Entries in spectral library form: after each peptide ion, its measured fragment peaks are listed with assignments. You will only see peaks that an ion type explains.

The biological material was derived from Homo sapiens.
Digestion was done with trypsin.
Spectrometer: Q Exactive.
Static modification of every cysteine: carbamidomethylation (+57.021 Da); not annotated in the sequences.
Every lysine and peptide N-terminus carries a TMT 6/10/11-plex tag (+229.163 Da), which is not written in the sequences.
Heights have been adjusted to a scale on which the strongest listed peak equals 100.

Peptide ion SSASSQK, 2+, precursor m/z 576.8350
230.170 100 whole tag
289.206 11 a1+
317.202 18 b1+
376.276 32 y1+
404.233 21 b2+
447.276 11 a3+
475.270 13 b3+
504.334 14 y2+
534.309 9 a4+
562.303 10 b4+
567.829 10 prec-H2O++
591.368 14 y3+
631.329 8 b5-H2O+
649.335 18 b5+
678.397 15 y4+
749.441 10 y5+
777.391 11 b6+
836.466 14 y6+
Confidence in the match: 0.99